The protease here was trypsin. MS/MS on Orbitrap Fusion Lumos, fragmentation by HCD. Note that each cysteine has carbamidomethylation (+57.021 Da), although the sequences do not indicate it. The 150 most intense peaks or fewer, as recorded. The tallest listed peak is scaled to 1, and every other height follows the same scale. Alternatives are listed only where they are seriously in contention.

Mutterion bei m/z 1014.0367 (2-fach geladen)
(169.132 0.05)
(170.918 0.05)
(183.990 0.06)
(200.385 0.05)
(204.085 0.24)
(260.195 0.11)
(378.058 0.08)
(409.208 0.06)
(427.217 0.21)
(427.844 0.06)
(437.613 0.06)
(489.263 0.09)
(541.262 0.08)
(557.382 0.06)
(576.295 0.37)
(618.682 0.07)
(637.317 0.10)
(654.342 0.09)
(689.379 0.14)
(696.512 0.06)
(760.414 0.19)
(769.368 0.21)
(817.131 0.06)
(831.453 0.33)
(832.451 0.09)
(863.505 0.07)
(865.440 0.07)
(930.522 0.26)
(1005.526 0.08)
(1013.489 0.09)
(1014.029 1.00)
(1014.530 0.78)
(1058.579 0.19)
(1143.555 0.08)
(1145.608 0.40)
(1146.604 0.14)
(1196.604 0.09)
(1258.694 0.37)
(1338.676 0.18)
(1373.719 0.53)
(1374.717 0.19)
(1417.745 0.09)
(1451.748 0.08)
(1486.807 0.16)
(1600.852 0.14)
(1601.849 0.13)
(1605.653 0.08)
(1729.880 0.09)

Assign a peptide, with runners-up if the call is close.
PSLENLDLSQVAAISNDLK 0.99

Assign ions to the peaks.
{"260.195": "y2", "409.208": "b4-H2O", "427.217": "b4", "489.263": "y4", "541.262": "b5", "576.295": "y5", "637.317": "b6-NH3", "654.342": "b6", "689.379": "y6", "760.414": "y7", "769.368": "b7", "831.453": "y8", "832.451": "y8 13C", "865.440": "y16 2+", "930.522": "y9", "1005.526": "p-NH3 2+", "1014.029": "p 2+", "1014.530": "p 2+ 13C", "1058.579": "y10", "1145.608": "y11", "1146.604": "y11 13C", "1196.604": "b11", "1258.694": "y12", "1338.676": "b13", "1373.719": "y13", "1374.717": "y13 13C", "1486.807": "y14", "1600.852": "y15", "1601.849": "y15 13C", "1729.880": "y16"}

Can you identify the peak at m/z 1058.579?
m/z 1058.579 is identified as y10, representing the last 10 residues (QVAAISNDLK), charge 1+.

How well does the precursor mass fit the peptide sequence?
The m/z should be 1014.0364 in theory, so the error is +0.3 ppm.

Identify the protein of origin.
Neurofilament light polypeptide (NEFL, P07196), residues 66 to 84.

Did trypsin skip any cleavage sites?
Missed sites: 0.